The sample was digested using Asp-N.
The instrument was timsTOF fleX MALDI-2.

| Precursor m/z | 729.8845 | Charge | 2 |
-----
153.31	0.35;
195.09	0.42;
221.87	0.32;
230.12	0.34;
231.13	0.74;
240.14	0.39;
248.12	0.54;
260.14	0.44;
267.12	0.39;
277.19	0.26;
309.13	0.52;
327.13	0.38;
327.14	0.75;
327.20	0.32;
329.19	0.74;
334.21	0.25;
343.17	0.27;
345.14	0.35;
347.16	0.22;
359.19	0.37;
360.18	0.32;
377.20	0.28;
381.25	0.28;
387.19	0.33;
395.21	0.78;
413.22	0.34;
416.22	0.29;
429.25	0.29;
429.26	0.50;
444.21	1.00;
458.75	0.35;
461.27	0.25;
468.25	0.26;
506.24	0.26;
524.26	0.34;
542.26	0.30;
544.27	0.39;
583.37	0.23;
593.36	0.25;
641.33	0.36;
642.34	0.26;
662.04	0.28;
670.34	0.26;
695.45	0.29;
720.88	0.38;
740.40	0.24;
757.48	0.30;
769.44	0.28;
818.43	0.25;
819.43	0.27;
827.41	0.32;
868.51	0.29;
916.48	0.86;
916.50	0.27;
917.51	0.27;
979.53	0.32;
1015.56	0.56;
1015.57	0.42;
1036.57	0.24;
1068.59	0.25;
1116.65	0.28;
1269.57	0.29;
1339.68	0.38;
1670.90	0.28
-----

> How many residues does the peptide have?
It has 12 residues.

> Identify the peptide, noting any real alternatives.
{"DTQVVVFKHEKE": "almost certain, 99%"}

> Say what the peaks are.
b3-H2O 327.13
internal-QVV 327.20
b3 345.14
y3-H2O 387.19
a4 416.22
b4 444.21
y7 2+ 458.75
y4 542.26
b6 642.34
y5 670.34
parent-H2O 2+ 720.88
y7 916.48
b8 917.51
y8 1015.56
b9-H2O 1036.57

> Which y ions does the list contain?
y4, y5, y7 and y8.

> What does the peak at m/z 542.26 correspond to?
Identity of m/z 542.26: y4 - the last 4 residues (HEKE), charge 1+.

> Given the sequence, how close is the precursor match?
By calculation the m/z is 729.8830, which means an error of +2.1 ppm.